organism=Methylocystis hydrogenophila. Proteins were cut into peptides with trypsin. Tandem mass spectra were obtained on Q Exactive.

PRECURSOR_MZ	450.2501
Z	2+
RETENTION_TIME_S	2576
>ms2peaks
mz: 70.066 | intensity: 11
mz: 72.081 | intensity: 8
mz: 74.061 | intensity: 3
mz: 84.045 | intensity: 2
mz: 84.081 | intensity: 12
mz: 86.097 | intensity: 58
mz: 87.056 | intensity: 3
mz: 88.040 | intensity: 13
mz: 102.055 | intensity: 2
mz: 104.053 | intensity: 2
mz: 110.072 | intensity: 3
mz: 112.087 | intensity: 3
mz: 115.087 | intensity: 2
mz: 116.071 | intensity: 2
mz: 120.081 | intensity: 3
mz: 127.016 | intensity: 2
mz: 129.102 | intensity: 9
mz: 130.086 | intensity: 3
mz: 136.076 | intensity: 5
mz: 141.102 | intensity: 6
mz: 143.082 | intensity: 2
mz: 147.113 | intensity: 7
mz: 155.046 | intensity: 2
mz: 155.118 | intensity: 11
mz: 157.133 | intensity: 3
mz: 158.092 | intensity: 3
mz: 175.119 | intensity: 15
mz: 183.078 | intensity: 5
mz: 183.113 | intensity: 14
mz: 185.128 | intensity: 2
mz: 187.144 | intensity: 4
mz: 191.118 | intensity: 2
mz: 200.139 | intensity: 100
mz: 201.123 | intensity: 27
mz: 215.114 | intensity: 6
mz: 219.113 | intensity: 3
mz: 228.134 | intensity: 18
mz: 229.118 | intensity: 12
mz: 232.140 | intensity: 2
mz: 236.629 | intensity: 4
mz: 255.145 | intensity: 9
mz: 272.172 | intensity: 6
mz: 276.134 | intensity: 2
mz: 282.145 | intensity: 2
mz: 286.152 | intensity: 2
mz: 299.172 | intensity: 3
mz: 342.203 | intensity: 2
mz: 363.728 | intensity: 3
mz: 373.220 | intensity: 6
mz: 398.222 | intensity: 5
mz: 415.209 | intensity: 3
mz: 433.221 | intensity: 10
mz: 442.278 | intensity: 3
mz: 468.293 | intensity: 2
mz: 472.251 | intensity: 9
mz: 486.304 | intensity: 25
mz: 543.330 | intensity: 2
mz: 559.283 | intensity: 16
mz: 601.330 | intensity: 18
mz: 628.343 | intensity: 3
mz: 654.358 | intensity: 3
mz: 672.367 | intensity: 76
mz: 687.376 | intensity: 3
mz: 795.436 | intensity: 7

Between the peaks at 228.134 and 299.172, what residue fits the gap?
Measured gap 71.038 versus residue mass 71.037: a match to alanine (A).

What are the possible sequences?
NIADLTPR (firm)

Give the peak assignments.
200.139 a2, 672.367 y6, 86.097 imm. L/I, 201.123 int(DL-CO), 486.304 y4, 601.330 y5, 228.134 b2, 175.119 y1, 88.040 imm. D, 229.118 int(DL), 70.066 imm. P, 255.145 y2-NH3, 272.172 y2, 373.220 y3, 299.172 b3, 74.061 imm. T, 654.358 y6-H2O, 158.092 y1-NH3, 87.056 a1, 112.087 imm. R-NH3, 157.133 int(IA-CO), 185.128 int(IA), 468.293 y4-H2O, 282.145 b3-NH3

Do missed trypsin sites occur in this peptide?
The peptide contains none.

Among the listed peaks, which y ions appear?
y1, y2, y3, y4, y5 and y6.

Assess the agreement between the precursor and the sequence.
The theoretical value, m/z 450.2509, yields a relative error of -1.8 ppm.

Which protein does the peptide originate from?
NADH-quinone oxidoreductase subunit M (EHO51_00585, A0A3G8M094, Methylocystis rosea), residues 444 to 451.